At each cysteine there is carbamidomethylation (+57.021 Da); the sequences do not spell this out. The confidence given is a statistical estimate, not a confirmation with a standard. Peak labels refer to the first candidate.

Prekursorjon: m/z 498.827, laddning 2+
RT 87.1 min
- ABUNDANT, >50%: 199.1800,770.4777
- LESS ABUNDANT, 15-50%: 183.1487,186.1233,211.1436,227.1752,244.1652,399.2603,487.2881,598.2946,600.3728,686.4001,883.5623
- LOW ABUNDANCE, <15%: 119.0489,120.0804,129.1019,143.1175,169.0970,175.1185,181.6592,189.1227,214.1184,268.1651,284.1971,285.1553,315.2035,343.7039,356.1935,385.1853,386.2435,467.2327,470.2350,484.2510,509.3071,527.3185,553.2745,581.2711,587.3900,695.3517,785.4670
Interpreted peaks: 129.10 y1-H2O, 169.10 int(AP), 199.18 a2, 227.18 b2, 244.17 y2, 284.20 b3, 315.20 y3, 386.24 y4, 399.26 int(LLTA), 487.29 y5, 600.37 y6, 770.48 y8, 883.56 y9
Potential peptides:
#1 ILGLLTAAPK - very strong, 99%
Modified residues: none | Elemental formula: C47H85N11O12 | Bond coverage: 8 of 9 | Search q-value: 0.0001 | Source protein: tRNA pseudouridine synthase B (truB, P9WHP7) | Protein positions: 59-68 | Taxon: Mycobacterium tuberculosis | Precursor neutral mass: 995.639 Da

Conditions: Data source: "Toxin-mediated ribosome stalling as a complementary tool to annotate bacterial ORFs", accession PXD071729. The sample originates from Mycobacterium tuberculosis H37Rv. The protease here was trypsin. Instrument used: Orbitrap Eclipse.